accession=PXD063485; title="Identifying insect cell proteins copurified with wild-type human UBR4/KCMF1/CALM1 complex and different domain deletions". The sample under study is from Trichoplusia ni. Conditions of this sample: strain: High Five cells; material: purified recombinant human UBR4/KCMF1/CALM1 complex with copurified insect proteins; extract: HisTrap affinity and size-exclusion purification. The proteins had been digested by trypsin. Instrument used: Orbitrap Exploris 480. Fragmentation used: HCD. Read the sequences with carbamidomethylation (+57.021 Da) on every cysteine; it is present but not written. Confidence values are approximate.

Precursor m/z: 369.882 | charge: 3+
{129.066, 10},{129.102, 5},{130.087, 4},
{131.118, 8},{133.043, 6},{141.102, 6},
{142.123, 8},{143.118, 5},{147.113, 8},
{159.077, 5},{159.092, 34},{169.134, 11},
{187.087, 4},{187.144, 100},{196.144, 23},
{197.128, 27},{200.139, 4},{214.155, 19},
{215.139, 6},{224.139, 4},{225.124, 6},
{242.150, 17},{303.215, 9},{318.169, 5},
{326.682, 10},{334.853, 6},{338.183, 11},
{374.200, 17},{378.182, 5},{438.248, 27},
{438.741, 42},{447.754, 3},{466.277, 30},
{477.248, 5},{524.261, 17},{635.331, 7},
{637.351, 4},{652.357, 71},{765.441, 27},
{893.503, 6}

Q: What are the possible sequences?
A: TIQIWYRK
How sure: 99%

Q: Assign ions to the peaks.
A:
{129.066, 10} n/a,{129.102, 5} y1-H2O,{130.087, 4} y1-NH3,
{131.118, 8} n/a,{133.043, 6} n/a,{141.102, 6} n/a,
{142.123, 8} n/a,{143.118, 5} n/a,{147.113, 8} y1,
{159.077, 5} n/a,{159.092, 34} imm(W),{169.134, 11} n/a,
{187.087, 4} n/a,{187.144, 100} a2,{196.144, 23} n/a,
{197.128, 27} b2-H2O,{200.139, 4} n/a,{214.155, 19} internal-IQ-CO,
{215.139, 6} b2,{224.139, 4} n/a,{225.124, 6} n/a,
{242.150, 17} internal-IQ,{303.215, 9} y2,{318.169, 5} y4-NH3++,
{326.682, 10} y4++,{334.853, 6} n/a,{338.183, 11} n/a,
{374.200, 17} n/a,{378.182, 5} n/a,{438.248, 27} n/a,
{438.741, 42} y6-NH3++,{447.754, 3} n/a,{466.277, 30} y3,
{477.248, 5} n/a,{524.261, 17} n/a,{635.331, 7} y4-NH3,
{637.351, 4} n/a,{652.357, 71} y4,{765.441, 27} y5,
{893.503, 6} y6